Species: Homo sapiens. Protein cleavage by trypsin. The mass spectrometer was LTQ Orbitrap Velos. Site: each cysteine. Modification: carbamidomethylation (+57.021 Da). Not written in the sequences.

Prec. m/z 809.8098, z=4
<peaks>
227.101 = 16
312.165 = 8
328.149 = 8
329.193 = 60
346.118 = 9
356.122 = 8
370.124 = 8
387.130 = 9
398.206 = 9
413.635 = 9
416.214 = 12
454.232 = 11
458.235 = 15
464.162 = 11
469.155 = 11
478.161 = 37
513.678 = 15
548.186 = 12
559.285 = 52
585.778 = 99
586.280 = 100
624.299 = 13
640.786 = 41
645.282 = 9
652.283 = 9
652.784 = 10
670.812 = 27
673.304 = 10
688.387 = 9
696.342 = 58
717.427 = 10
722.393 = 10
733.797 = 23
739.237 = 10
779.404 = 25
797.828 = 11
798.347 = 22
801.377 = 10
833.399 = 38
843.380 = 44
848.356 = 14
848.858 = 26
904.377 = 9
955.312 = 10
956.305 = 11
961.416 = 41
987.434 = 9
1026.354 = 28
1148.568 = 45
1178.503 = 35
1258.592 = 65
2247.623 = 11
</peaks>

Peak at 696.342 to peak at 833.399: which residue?
Peak-to-peak difference 137.057; matches histidine (H), residue mass 137.059.

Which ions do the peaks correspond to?
y3 +GPR (329.193), y4 +E (458.235), y5 +T (559.285), y6 +H (696.342), y7 +H (833.399), y10 +GCQ (1178.503), y12(2+) +CQ (733.797), y14(2+) +GA (797.828), y15(2+) +T (848.356), y17(2+) +PE (961.416), b6 (739.237), b6(2+) (370.124), b7(2+) +S (413.635), b8 +E (955.312), b8(2+) (478.161), b9 +A (1026.354), b9(2+) (513.678), b14(3+) (548.186), y3-NH3 (312.165), y11-NH3(2+) (645.282), y16-NH3(2+) (904.377), b8-H2O(2+) (469.155), int. EP (227.101), int. PET (328.149), int. CQG (346.118), int. CEP (387.130), y15(2+)+i (848.858)

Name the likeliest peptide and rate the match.
CSCHGHSEACEPETGACQGCQHHTEGPR
Assignment confidence: firm, 99%

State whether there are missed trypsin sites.
No site was missed.